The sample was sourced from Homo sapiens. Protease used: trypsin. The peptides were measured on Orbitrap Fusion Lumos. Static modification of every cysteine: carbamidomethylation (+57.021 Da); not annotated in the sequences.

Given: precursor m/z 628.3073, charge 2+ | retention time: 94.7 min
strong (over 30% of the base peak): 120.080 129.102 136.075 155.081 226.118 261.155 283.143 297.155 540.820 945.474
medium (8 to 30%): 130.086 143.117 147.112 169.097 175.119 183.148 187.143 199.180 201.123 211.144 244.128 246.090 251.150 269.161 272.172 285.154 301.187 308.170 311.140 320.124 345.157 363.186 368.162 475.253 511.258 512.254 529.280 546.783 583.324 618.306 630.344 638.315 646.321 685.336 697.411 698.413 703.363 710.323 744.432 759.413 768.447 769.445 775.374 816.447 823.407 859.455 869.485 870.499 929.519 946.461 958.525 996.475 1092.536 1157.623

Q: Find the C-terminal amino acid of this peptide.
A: It is lysine (K).

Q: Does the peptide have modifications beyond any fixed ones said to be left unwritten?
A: No, nothing to report.

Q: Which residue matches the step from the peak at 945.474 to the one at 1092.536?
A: Observed 147.062, residue mass 147.068, matched to phenylalanine (F).

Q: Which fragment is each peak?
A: [(147.112, "y_1"), (261.155, "y_2"), (475.253, "y_4"), (638.315, "y_5"), (775.374, "y_6"), (945.474, "y_8"), (1092.536, "y_9"), (546.783, "y_9++"), (311.140, "b_2"), (368.162, "b_3"), (618.306, "b_5"), (129.102, "y_1-H2O"), (130.086, "y_1-NH3"), (244.128, "y_2-NH3"), (283.143, "a_2"), (308.170, "int. GLH"), (120.080, "imm F"), (136.075, "imm Y")]

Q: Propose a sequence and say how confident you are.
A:
  YFGLHYVDNK [99%]

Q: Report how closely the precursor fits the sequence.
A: Since the calculated m/z is 628.3089, the error works out to -2.6 ppm.

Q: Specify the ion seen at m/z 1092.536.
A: mz=1092.536; ion=y_9; description=the last 9 residues (FGLHYVDNK), charge 1+

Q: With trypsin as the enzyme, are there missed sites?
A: No, none.